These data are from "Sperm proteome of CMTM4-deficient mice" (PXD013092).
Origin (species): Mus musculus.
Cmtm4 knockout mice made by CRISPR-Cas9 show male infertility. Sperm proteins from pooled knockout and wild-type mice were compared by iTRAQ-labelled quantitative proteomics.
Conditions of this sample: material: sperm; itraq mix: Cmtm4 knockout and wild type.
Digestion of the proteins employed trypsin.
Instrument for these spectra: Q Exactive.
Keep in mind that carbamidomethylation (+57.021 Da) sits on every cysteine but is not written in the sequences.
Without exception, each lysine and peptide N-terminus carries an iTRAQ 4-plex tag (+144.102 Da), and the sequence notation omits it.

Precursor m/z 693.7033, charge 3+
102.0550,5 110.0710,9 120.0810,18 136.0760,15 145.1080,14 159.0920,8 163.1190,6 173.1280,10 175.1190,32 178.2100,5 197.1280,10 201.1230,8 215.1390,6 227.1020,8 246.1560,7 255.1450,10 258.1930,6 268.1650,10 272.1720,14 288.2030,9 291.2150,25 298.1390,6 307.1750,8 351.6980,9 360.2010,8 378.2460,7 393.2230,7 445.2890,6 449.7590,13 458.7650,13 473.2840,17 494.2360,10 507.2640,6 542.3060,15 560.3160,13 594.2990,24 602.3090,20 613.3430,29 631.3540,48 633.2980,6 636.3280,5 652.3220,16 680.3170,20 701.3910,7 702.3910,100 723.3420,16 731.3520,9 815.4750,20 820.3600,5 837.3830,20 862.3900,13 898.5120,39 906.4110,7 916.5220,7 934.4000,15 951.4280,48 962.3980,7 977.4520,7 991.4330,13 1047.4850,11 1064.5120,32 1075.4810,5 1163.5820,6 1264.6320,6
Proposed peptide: SQLSAAITVLNNESNFAR
Estimated probability: 99%
Lower-ranked matches: none close
Precursor error: +0.1 ppm; Explained intensity: 65%; Source protein: Citrate synthase (Csl, Q80X68); Position in protein: 166-183; Organism: Mus musculus; Measured neutral mass: 2078.088 Da; Cleavage: one end was not made by the enzyme; Residues whose order the peaks leave open: S1-Q2
Peak identities:
102.06	imm E
120.08	imm F
145.11	intact tag
173.13	internal LS-CO
175.12	y1
197.13	internal IT-H2O
201.12	internal LS
215.14	internal IT
246.16	y2
360.20	b2
393.22	y3
445.29	a3
473.28	b3
507.26	y4
542.31	b4-H2O
560.32	b4
594.30	y5
613.34	b5-H2O
631.35	b5
702.39	b6
723.34	y6
815.48	b7
820.36	y7-NH3
837.38	y7
898.51	b8-H2O
916.52	b8
934.40	y8-NH3
951.43	y8
1047.49	y9-NH3
1064.51	y9
1163.58	y10
1264.63	y11